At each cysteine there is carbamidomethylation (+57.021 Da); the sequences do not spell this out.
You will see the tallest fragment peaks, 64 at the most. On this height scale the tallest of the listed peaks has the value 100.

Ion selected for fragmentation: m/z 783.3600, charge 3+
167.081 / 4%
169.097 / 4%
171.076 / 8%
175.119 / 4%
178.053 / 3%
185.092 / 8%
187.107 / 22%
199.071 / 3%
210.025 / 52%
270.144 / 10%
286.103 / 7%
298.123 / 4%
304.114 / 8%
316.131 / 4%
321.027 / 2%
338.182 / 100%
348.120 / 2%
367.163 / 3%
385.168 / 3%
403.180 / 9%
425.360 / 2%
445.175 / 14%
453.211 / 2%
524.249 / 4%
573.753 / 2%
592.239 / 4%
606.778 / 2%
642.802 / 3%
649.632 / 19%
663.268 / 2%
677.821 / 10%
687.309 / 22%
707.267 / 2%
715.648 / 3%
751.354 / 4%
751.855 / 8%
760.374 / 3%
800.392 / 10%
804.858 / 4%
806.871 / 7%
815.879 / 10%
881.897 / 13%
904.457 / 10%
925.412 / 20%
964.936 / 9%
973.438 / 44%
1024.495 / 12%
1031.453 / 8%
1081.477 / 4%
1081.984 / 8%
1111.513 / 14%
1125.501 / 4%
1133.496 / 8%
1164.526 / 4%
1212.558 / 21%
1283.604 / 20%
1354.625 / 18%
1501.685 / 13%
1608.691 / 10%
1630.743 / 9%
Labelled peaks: 167.081 is internal-PS-H2O; 169.097 is b2-H2O; 175.119 is y1; 185.092 is internal-PS; 187.107 is b2; 270.144 is b3-H2O; 286.103 is internal-STD-H2O; 298.123 is internal-PSM-H2O; 304.114 is internal-STD; 316.131 is internal-PSM; 338.182 is y2; 348.120 is internal-SME; 385.168 is b4-H2O; 403.180 is b4; 445.175 is internal-PSME; 453.211 is y3; 524.249 is y4; 592.239 is internal-PSMEF; 606.778 is y10²⁺; 677.821 is y12²⁺; 687.309 is y5; 751.354 is y13²⁺; 800.392 is y6; 806.871 is y14-H2O²⁺; 815.879 is y14²⁺; 964.936 is y17-NH3²⁺; 973.438 is y17²⁺; 1024.495 is y8; 1081.477 is y19²⁺; 1081.984 is y19²⁺ isotope; 1111.513 is y9; 1212.558 is y10; 1283.604 is y11; 1354.625 is y12; 1501.685 is y13; 1630.743 is y14
Shortlist:
#1 VSTDPSMEFAATSSHIYADYR: very likely
Modifications: none | Elemental formula: C102H150N26O36S | Explained intensity: 70% | Cleavages seen: 15 of 20 | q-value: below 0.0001 | Protein match: Pyruvate kinase (pyk-2, Q23539) | Measured neutral mass: 2347.058 Da

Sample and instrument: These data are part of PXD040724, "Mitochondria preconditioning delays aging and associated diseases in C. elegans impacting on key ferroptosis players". The sample is from Caenorhabditis elegans. Sample details: material: whole worms; extract: tryptic digest of worm lysate. enzyme=trypsin. Acquisition was done on Q Exactive.